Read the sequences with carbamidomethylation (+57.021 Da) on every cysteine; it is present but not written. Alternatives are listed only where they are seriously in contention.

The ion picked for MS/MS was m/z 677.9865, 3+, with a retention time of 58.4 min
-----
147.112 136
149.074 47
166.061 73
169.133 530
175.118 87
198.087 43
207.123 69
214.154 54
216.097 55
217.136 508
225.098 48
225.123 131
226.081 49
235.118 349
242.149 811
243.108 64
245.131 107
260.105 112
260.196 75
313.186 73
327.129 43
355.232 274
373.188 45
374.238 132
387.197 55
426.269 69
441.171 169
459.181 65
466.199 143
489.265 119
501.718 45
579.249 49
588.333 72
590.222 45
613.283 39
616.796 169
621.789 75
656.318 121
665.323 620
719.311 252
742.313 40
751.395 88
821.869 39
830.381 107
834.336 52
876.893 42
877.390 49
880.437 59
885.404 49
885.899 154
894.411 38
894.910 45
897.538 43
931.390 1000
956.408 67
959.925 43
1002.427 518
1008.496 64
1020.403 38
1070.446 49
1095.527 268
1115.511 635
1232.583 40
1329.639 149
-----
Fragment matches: y1 147.112; y2 260.196; y3 374.238; y4 489.265; y5 588.333; y6 751.395; y7 880.437; y8 1008.496; y9 1095.527; y10 1232.583; y10++ 616.796; y11 1329.639; y11++ 665.323; y14++ 830.381; y15++ 894.411; y16++ 959.925; b2 245.131; b3 373.188; y11-H2O++ 656.318; y14-NH3++ 821.869; y15-H2O++ 885.404; y15-NH3++ 885.899; a2 217.136; int QNTD 459.181; int PHSQE 579.249; int PHSQEY 742.313; y15++ 13C 894.910
Likeliest peptide: IMQNTDPHSQEYVDNLK, 99%
Formula: C86H134N24O31S
Explained intensity: 35%
Bond coverage: 14 of 16
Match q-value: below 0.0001
Order not shown by the fragments: N4-D6
Likely also present: IQIAPDSGGMPDR (2+), giving y1 175.118; b2 242.149; b3 355.232; y3 387.197; b4 426.269; y7 719.311; y8 834.336; y9 931.390; y10 1002.427; y11 1115.511

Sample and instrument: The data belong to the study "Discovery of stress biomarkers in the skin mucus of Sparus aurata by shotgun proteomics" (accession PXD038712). The specimen is from Sparus aurata. Sample details: material: skin mucus; treatment: hypoxia. Cleavage enzyme: trypsin. Acquired on Q Exactive.